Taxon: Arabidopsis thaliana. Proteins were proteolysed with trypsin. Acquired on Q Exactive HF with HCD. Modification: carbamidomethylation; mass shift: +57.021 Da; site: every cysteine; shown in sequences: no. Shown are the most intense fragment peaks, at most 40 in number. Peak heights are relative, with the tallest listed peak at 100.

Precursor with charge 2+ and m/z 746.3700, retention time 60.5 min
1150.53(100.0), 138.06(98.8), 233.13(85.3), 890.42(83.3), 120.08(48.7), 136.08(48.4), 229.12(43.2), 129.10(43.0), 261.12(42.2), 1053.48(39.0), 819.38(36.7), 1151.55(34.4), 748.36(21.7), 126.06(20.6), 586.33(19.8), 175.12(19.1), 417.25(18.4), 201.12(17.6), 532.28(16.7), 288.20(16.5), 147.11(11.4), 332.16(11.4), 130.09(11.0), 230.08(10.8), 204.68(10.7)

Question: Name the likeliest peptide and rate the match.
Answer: IDIPYAASEDELR
ID confidence: firm, 99%

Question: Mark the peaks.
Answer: 136.08 -> Imm-Y; 175.12 -> y1; 201.12 -> a2; 229.12 -> b2; 233.13 -> internal PY-CO; 261.12 -> internal PY; 288.20 -> y2; 332.16 -> internal PYA; 417.25 -> y3; 532.28 -> y4; 748.36 -> y6; 819.38 -> y7; 890.42 -> y8; 1053.48 -> y9; 1150.53 -> y10